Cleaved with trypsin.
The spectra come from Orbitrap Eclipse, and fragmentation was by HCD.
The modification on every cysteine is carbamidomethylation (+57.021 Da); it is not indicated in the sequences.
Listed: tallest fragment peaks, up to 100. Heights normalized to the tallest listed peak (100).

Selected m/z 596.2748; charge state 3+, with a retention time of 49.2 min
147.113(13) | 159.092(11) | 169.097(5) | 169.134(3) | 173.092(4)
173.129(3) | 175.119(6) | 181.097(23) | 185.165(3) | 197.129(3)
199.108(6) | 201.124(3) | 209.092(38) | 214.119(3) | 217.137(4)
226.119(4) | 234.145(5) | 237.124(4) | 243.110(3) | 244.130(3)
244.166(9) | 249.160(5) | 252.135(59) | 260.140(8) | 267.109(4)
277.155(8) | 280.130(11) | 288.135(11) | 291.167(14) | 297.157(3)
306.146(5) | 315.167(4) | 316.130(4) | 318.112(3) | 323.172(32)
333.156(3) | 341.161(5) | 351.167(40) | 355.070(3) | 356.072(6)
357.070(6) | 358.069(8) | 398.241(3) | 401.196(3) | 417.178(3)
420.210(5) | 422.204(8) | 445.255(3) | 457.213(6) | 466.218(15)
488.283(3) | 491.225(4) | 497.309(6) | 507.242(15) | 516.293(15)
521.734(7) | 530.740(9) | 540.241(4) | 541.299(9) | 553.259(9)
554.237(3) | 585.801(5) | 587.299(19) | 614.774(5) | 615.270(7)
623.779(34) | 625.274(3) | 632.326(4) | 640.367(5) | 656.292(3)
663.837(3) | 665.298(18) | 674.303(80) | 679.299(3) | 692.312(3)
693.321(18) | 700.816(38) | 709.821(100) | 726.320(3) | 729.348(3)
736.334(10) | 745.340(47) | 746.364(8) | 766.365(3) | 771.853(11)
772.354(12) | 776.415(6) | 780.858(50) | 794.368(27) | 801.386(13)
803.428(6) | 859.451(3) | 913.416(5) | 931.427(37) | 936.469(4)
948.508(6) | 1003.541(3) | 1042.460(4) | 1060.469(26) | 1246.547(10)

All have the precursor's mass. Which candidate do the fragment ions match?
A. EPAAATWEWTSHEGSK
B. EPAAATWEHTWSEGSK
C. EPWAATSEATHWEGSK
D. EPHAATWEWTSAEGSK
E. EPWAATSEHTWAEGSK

Option B: EPAAATWEHTWSEGSK.

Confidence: 99%
Peak identities:
y1 +K	147.113
y2 +S	234.145
y3 +G	291.167
y4 +E	420.210
y5 +S	507.242
y6 +W	693.321
y7 +T	794.368
y8 +H	931.427
y8(2+)	466.218
y9 +E	1060.469
y9(2+)	530.740
y10 +W	1246.547
y10(2+)	623.779
y11(2+) +T	674.303
y12(2+) +A	709.821
y13(2+) +A	745.340
y14(2+) +A	780.858
y15(3+) +P	553.259
y8-H2O	913.416
y8-H2O(2+)	457.213
y9-H2O	1042.460
y9-H2O(2+)	521.734
y10-H2O(2+)	614.774
y10-NH3(2+)	615.270
y11-H2O(2+)	665.298
y12-H2O(2+)	700.816
y13-H2O(2+)	736.334
y14-H2O(2+)	771.853
b2-H2O	209.092
b3-H2O	280.130
b4-H2O	351.167
b5-H2O	422.204
a2	199.108
int PA	169.097
int AT	173.092
int AAA	214.119
int AAT-H2O	226.119
int AAT	244.130
int TW-CO	260.140
int EH	267.109
int TW	288.135
int AAAT	315.167
int WE	316.130
int TWE	417.178
int TWEH	554.237
immonium W	159.092
y14-H2O(2+) iso1	772.354